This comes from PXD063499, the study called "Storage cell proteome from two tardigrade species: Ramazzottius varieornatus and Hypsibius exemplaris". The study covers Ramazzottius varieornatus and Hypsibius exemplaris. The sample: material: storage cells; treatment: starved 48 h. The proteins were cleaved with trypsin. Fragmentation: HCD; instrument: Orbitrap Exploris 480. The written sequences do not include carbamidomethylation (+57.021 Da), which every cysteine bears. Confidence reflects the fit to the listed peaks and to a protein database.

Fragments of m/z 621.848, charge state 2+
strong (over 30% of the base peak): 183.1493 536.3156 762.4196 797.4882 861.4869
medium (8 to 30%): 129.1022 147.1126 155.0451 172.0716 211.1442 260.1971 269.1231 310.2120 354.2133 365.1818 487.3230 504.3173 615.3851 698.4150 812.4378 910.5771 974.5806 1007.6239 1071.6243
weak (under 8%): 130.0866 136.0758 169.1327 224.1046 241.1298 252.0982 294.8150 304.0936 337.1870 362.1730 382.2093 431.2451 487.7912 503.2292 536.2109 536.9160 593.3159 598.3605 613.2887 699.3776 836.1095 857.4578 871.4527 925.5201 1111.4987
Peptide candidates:
* GNPIVM[Oxidation]QGGLLK (99%)
Modifications: oxidation on M6
Molecular formula: C54H95N15O16S
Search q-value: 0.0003
Measured neutral mass: 1241.681 Da
Annotated peaks:
ion	m/z
y(1)-H2O	129.1022
y(1)-NH3	130.0866
y(1)	147.1126
b(2)-NH3	155.0451
b(2)	172.0716
internal PI-CO	183.1493
internal PI	211.1442
a(3)	241.1298
b(3)-NH3	252.0982
y(2)	260.1971
b(3)	269.1231
internal PIV	310.2120
a(4)	354.2133
b(4)-NH3	365.1818
b(4)	382.2093
y(8)^2	431.2451
y(5)	487.3230
y(9)^2	487.7912
y(10)-CH4SO^2	504.3173
y(10)^2	536.3156
y(6)-NH3	598.3605
y(6)	615.3851
y(7)-CH4SO	698.4150
y(7)	762.4196
y(8)-CH4SO	797.4882
y(8)	861.4869
y(9)-CH4SO	910.5771
y(9)	974.5806
y(10)-CH4SO	1007.6239
y(10)	1071.6243